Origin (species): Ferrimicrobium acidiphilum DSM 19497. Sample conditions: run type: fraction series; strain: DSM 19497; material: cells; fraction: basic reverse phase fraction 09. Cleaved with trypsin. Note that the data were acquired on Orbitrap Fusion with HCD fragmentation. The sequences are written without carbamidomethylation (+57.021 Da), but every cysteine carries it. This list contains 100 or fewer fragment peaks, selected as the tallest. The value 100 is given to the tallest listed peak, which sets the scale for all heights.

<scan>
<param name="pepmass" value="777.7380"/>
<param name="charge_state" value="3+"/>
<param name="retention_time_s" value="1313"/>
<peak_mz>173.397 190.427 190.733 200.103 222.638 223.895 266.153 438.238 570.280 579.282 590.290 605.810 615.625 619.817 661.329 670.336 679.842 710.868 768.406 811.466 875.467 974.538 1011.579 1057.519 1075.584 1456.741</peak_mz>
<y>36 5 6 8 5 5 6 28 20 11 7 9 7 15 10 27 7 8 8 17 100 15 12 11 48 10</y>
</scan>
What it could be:
1) AQGGKPSAASGSGTVTVPM(ox)QGTVVK, 0.90
Formula: C97H167N29O35S | Monoisotopic mass: 2330.1900 Da | Error: +0.9 ppm | Share of listed intensity explained: 72% | Cleavages seen: 6 of 24 | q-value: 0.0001 | Protein match: biotin carboxylase (accA1, A0A0D8FYI1) | Order not fixed by the main ion series: A1-Q2, G3-A9, S10-T14, P18-K25
Identified fragments: 200.103 b2 | 438.238 y8^2+ | 570.280 b14-18^2+ | 579.282 b14^2+ | 619.817 b15-18^2+ | 670.336 b16-18^2+ | 768.406 b9 | 811.466 y8-64 | 875.467 y8 | 974.538 y9 | 1011.579 y10-64 | 1075.584 y10 | 1456.741 b17